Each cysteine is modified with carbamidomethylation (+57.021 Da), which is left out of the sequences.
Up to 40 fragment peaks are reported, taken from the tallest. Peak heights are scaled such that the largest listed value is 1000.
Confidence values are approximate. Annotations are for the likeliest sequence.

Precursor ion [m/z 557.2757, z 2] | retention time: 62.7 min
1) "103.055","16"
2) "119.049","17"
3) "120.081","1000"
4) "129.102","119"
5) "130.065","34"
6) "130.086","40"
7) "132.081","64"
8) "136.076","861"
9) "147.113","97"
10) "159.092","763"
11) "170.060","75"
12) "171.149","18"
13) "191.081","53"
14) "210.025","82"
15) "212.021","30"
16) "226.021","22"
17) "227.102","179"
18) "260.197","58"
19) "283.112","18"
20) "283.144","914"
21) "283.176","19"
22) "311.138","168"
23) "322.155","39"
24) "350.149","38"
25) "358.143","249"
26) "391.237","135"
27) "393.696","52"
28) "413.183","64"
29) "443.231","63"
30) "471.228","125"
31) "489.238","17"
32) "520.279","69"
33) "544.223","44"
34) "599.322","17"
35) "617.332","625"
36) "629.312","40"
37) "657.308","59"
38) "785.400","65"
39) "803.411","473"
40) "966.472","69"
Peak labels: 147.113 y1 +K, 260.197 y2 +L, 391.237 y3 +M, 520.279 y4 +E, 617.332 y5 +P, 803.411 y6 +W, 966.472 y7 +Y, 311.138 b2 +FY, 129.102 y1-H2O, 130.086 y1-NH3, 599.322 y5-H2O, 785.400 y6-H2O, 393.696 y6-NH3^2, 283.144 a2, 227.102 internal PE, 322.155 internal YW-CO, 350.149 internal YW, 358.143 internal PEM, 413.183 internal WPE, 471.228 internal PEML, 544.223 internal WPEM, 120.081 F immonium, 136.076 Y immonium, 159.092 W immonium
Candidates:
  FYWPEMLK - 0.99
Elemental formula: C56H76N10O12S
Calculated mass: 1112.5365 Da
Share of listed intensity explained: 91%
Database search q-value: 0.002
Protein match: Secreted frizzled-related protein 1 (SFRP1, A0ABI7XWQ5)
Protein positions: 149-156
Neutral mass: 1112.537 Da

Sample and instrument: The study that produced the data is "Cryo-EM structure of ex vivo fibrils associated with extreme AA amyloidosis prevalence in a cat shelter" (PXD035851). The biological material was derived from Felis catus. Conditions of this sample: strain: domestic short hair; material: kidney; health: AA amyloidosis with renal failure; setting: animal shelter. The peptides result from digestion with trypsin. The spectra come from Q Exactive, and fragmentation was by HCD.